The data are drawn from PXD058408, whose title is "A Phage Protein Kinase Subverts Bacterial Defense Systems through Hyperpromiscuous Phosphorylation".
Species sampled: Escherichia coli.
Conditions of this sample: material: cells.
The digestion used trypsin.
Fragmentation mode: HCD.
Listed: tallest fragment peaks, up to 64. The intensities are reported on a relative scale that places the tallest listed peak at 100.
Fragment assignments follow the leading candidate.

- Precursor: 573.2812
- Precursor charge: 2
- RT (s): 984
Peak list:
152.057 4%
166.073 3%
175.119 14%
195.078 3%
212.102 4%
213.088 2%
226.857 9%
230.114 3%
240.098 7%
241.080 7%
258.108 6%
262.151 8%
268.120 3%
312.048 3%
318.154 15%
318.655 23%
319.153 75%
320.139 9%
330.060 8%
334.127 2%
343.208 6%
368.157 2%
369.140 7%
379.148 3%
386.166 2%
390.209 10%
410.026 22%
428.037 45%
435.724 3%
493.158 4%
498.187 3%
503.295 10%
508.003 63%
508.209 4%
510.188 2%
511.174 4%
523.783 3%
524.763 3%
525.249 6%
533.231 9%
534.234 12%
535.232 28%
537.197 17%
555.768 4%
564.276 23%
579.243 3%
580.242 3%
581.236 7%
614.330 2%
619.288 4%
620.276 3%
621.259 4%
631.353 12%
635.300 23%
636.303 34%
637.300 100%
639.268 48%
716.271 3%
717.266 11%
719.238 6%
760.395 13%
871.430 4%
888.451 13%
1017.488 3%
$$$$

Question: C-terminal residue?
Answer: Arginine, symbol R.

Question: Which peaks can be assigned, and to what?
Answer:
ion	m/z
y1 +R	175.12
y2 +S	262.15
y3 +Q	390.21
y4 +L	503.30
y5 +Q	631.35
y6 +E	760.40
y7 +Q	888.45
y8 +E	1017.49
b2 +QE	258.11
b3 +Q	386.17
y5-NH3	614.33
y7-NH3	871.43
y7-H2O^2+	435.72
b2-H2O	240.10
b2-NH3	241.08
b3-H2O	368.16
b3-NH3	369.14
b4-NH3	498.19
a2	230.11
precursor-H2O^2+	564.28

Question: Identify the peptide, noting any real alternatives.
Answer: QEQEQLQSR
P(correct): 0.99

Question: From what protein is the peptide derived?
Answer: Chromosome partition protein MukB (mukB, Q8XDG0), residues 585 to 593.